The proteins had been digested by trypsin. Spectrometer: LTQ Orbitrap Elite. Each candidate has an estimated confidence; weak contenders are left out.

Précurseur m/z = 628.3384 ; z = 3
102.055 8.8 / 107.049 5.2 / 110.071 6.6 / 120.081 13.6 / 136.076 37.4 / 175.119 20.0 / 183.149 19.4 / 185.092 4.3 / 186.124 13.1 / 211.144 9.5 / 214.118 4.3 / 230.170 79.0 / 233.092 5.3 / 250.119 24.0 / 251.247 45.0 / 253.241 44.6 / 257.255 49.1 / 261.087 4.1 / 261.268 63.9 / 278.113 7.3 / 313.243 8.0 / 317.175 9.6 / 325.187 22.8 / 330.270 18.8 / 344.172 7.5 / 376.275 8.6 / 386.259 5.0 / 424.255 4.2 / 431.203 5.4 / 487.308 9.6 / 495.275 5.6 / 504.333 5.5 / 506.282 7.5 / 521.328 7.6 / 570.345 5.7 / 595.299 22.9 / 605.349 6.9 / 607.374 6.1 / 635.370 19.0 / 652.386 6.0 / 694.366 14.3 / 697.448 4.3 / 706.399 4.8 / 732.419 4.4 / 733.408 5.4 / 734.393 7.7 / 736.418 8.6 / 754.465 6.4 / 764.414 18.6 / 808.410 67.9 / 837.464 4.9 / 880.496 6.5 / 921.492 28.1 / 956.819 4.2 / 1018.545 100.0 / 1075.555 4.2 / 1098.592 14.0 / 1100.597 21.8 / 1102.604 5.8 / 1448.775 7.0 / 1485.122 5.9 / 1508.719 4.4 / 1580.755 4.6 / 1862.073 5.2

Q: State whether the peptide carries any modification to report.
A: Yes. What should be reported: a TMT 6/10/11-plex tag on K3.

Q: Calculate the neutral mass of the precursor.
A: It is 1881.993 Da, since (m/z − 1.00728) × 3 gives that value.

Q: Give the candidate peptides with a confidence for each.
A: NYK[TMT6plex]ETPINVFSWR
Certainty: 0.99

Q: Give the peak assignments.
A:
y1 +R 175.119
y4 +FSW 595.299
y5 +V 694.366
y6 +N 808.410
y7 +I 921.492
y8 +P 1018.545
b2 +NY 278.113
b3 +K[TMT6plex] 635.370
b4 +E 764.414
y2-NH3 344.172
y3-NH3 431.203
b2-NH3 261.087
a2 250.119
a3 607.374
a4 736.418
int. PIN 325.187
int. PINV 424.255
imm(E) 102.055
imm(F) 120.081
imm(Y) 136.076
tag ion 230.170